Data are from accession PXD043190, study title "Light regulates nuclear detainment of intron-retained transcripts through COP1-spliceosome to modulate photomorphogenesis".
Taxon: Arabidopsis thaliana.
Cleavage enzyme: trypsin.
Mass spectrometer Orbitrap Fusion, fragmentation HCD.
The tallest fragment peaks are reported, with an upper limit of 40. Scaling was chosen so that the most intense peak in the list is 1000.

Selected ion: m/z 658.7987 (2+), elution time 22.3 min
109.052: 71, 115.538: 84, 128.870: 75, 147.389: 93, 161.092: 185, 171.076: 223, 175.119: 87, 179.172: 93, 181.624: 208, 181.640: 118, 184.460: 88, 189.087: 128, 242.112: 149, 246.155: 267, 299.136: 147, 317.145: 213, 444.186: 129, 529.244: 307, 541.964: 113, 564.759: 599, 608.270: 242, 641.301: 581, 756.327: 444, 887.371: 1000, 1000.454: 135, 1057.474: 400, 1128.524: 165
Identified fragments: 175.119 (y_1) | 246.155 (y_2) | 641.301 (y_5) | 756.327 (y_6) | 887.371 (y_7) | 444.186 (y_7^2+) | 1000.454 (y_8) | 1057.474 (y_9) | 529.244 (y_9^2+) | 1128.524 (y_10) | 564.759 (y_10^2+) | 608.270 (y_11^2+) | 189.087 (b_2) | 317.145 (b_4) | 171.076 (b_2-H2O) | 242.112 (b_3-H2O) | 299.136 (b_4-H2O) | 161.092 (a_2)
Candidate: TSAGIMDHEEAR (99%)
Calculated monoisotopic mass: 1315.5827 Da; Mass error: +0.1 ppm; Intensity explained: 85%; Bonds covered: 9 of 11; Residues whose order the peaks leave open: H8-E10